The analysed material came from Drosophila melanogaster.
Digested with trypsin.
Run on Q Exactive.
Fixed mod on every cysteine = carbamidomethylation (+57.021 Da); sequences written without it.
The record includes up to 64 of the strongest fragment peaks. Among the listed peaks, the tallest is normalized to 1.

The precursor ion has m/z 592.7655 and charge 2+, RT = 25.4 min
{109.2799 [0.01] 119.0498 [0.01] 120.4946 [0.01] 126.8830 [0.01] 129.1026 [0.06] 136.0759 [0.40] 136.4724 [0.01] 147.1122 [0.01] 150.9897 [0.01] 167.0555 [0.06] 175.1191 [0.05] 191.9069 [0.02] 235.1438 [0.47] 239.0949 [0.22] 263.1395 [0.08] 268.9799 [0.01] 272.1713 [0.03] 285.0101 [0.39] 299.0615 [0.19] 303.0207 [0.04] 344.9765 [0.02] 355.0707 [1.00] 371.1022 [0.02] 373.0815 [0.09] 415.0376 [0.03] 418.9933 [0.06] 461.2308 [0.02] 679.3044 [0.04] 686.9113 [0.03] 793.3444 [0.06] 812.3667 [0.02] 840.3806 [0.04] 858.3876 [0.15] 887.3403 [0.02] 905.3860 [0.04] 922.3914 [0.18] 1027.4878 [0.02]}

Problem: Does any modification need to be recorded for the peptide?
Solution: Yes: oxidation on M6.

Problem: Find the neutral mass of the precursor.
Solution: 1183.516 Da [(m/z − 1.00728) × 2].

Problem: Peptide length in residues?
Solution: Residue count: 10.

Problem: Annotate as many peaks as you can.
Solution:
147.11 y1 +K
461.23 y4 +EAN
679.30 y6 +AM[+15.9949]
793.34 y7 +N
922.39 y8 +E
263.14 b2 +YV
129.10 y1-H2O
858.39 y8-CH4SO
235.14 a2
136.08 immonium Y

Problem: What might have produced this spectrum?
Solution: YVENAM[+15.9949]EANK
Confidence: confident, 99%